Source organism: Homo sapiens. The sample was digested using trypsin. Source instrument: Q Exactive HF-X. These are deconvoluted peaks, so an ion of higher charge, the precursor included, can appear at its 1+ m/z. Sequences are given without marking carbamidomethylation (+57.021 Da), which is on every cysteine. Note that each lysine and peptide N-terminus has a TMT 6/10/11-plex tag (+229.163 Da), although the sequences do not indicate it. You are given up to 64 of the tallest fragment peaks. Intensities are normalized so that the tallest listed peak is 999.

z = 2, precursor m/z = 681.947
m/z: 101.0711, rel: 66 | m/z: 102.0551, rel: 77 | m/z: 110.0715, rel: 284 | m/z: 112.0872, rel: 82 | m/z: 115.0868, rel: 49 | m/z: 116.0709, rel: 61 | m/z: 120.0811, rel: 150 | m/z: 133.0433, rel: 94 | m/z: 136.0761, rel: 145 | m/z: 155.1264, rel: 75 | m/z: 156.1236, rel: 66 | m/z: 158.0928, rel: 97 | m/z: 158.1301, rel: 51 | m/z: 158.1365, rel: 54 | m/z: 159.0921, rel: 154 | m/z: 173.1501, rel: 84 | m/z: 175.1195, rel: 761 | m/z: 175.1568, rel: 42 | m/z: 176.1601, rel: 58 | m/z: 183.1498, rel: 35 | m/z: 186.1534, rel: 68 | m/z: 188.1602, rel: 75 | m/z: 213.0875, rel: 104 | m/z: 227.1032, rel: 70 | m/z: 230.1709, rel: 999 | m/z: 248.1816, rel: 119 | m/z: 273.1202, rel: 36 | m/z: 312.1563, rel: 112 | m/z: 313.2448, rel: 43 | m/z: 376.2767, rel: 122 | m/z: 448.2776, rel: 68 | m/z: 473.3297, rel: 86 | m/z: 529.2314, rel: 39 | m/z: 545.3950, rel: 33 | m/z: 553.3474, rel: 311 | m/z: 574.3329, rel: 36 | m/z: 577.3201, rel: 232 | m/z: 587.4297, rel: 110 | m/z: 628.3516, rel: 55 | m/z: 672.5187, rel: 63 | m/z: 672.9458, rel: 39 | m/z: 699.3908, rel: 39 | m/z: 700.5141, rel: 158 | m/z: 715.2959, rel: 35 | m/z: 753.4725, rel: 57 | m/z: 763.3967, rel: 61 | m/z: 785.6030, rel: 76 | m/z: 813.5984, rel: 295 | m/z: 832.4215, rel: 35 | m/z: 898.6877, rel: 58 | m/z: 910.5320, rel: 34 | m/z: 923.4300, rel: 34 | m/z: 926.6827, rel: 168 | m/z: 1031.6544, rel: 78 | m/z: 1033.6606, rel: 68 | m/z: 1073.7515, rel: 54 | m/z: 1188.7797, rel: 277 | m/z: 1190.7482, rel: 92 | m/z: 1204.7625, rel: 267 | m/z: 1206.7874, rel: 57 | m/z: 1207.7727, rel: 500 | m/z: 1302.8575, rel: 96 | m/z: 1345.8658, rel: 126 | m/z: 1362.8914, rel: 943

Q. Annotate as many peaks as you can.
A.
- y_1 +R, 175.12
- b_1 +K, 587.43
- b_2 +L, 700.51
- b_3 +L, 813.60
- b_4 +L, 926.68
- b_5 +F, 1073.75
- b_6 +D, 1188.78
- y_1-17, 158.09
- y_2-17, 273.12
- a_2, 672.52
- a_3, 785.60
- a_4, 898.69
- precursor-18(2+), 672.95
- precursor, 1362.89
- immonium R-17, 112.09
- immonium F, 120.08
- whole tag, 230.17

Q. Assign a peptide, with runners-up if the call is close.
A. KLLLFDR - 0.99